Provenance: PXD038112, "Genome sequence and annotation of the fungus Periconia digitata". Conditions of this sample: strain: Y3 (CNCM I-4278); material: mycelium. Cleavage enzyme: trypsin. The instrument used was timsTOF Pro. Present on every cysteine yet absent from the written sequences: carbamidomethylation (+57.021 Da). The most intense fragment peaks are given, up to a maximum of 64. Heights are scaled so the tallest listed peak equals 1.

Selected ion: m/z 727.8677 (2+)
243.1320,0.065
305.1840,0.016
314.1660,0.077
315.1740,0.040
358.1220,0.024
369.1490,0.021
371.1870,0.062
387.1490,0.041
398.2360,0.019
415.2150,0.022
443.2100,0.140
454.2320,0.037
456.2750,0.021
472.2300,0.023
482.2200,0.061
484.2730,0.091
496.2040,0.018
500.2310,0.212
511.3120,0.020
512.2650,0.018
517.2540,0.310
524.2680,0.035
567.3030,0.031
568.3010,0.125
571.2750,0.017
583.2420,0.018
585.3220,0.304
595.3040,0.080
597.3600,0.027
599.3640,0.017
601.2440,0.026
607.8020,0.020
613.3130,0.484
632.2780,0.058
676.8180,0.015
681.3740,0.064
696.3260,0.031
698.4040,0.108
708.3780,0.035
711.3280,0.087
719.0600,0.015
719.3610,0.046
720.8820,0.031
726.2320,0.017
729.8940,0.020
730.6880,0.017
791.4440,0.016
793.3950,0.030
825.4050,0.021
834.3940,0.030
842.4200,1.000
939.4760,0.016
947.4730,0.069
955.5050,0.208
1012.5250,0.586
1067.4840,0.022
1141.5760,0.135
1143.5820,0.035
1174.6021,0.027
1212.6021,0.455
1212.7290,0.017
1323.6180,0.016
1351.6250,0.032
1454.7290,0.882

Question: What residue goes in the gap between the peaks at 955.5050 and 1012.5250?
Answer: The separation is 57.0200, consistent with glycine (G) at residue mass 57.0215.

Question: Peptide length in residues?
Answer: The peptide has 14 residues.

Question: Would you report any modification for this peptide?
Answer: The answer is no.

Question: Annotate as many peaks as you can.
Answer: y3 +ASK (305.1840), y5 +PD (517.2540), y6 +D (632.2780), y8 +LP (842.4200), y9 +I (955.5050), y10 +G (1012.5250), y11 +E (1141.5760), y12 +A (1212.6021), b2 +LE (243.1320), b3 +A (314.1660), b4 +E (443.2100), b5 +G (500.2310), b6 +I (613.3130), y7-H2O (711.3280), y13-H2O (1323.6180), b5-H2O (482.2200), b6-H2O (595.3040), b7-H2O (708.3780), a4 (415.2150), a6 (585.3220), precursor-NH3++ (719.3610), precursor (1454.7290), int AEGI (371.1870), int EAEG (387.1490)

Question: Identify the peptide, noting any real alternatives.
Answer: LEAEGILPDPDASK
Estimated confidence: 99%
Other candidates: none

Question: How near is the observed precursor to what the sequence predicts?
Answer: Error in ppm: -6.3 (calculated m/z 727.8723).

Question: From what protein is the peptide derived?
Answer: NADH dehydrogenase [ubiquinone] 1 beta subcomplex subunit 11, mitochondrial (PDIGIT_LOCUS103, A0A9W4U1E7), residues 105 to 118.

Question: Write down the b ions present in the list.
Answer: b2, b3, b4, b5 and b6.